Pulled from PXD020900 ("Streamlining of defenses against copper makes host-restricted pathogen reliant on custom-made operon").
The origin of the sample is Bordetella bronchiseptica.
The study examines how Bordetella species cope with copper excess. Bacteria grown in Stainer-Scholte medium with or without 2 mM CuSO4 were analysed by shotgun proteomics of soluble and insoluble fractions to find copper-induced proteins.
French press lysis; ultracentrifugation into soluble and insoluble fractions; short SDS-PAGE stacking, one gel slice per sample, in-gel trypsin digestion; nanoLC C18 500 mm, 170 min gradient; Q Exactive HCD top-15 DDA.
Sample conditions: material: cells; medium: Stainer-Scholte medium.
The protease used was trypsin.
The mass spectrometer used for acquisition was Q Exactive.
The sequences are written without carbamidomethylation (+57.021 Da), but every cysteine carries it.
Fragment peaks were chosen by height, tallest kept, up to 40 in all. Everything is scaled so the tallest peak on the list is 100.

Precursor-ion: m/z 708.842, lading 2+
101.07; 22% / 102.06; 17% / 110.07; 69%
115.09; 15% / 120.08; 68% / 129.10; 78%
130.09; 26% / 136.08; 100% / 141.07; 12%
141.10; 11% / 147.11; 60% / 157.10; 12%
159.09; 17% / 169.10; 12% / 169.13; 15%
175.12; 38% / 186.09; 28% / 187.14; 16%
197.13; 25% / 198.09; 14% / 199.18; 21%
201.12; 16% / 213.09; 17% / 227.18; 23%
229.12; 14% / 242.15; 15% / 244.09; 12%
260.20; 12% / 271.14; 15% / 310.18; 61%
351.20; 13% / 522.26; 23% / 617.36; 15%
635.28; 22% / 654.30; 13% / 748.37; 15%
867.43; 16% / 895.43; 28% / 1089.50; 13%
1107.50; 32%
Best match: TFRDDLFPDYK, probability 0.99
Mods: none | Intensity explained: 56% | Backbone bonds with an ion: 5 of 10 | Source protein: DNA polymerase I (polA, A0ABR4REW5) | Protein's organism: Bordetella bronchiseptica | Order not fixed by the main ion series: T1-D5, P8-D9
Fragment assignments: imm(Y) = 136.08 | y1-H2O = 129.10 | imm(F) = 120.08 | y2 = 310.18 | y1 = 147.11 | b9 = 1107.50 | b7 = 895.43 | y1-NH3 = 130.09 | y4 = 522.26 | b5 = 635.28 | internal PD = 213.09 | internal DL-CO = 201.12 | a7 = 867.43 | b6 = 748.37 | internal DL = 229.12 | b9-H2O = 1089.50